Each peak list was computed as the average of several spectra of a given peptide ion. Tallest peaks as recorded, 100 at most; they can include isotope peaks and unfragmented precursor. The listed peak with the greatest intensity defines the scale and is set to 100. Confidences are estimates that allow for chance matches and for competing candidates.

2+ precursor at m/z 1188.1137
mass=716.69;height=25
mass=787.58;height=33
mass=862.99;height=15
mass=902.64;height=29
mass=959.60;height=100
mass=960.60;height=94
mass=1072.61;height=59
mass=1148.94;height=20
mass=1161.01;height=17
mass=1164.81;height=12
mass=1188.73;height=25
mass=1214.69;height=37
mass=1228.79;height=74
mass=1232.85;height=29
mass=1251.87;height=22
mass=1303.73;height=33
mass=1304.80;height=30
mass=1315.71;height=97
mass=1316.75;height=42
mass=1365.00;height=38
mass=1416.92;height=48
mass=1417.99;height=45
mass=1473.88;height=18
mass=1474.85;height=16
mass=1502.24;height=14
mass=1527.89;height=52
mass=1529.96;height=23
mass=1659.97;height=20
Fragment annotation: 716.69: y7, 787.58: y8, 902.64: y9, 959.60: y10, 1072.61: y11, 1214.69: y13, 1232.85: b11, 1303.73: b12, 1416.92: b13, 1473.88: b14, 1659.97: b16, 1304.80: b12 M+1, 1417.99: b13 M+1, 1474.85: b14 M+1
Possible peptides:
* [+28.0313]-VQLAETYLSQAALGDANADAIGR 90%
Modified residues: dimethylation on the N-terminus; Elemental formula: C102H167N29O36; Calculated mass: 2374.2129 Da; Share of listed intensity explained: 49%; Protein: Ribulose bisphosphate carboxylase/oxygenase activase, chloroplastic (RCA, P10896); Protein positions: 410-432; Species: Arabidopsis thaliana; Stretches of unproven order: V1-Q10, N17-R23

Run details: Sample origin: Arabidopsis thaliana. Fragmentation mode: CID. Low-resolution MS/MS; allow 0.5 m/z on fragment masses.